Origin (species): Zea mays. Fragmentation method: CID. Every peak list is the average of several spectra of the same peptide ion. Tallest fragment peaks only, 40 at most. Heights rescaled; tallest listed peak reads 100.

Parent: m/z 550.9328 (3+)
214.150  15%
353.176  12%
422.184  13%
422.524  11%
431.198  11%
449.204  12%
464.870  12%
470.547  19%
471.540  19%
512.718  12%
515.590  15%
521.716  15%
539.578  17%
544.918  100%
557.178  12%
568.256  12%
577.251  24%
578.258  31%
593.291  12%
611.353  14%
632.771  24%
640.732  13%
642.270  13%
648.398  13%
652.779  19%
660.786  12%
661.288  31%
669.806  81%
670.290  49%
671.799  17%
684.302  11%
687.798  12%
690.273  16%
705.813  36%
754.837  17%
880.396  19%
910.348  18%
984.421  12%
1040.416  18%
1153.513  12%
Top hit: QLAGQLC[Carbamidomethyl]C[Carbamidomethyl]HVEAHK, probability 90%
Modifications: carbamidomethylation on C7 and carbamidomethylation on C8
Monoisotopic mass: 1649.7766 Da
Matched intensity: 49%
Order not fixed by the main ion series: Q1-L2, G4-Q5, C8-A12, H13-K14
Annotated peaks:
mz,ion
214.150,a(2)
353.176,b(4)-NH3
470.547,y(12) 3+
544.918,parent-H2O 3+
568.256,y(9)-H2O 2+
577.251,y(9) 2+
611.353,b(6)
632.771,y(10)-NH3 2+
660.786,y(11)-H2O 2+
661.288,y(11)-NH3 2+
669.806,y(11) 2+
684.302,b(12) 2+
880.396,y(7)
1040.416,y(8)
1153.513,y(9)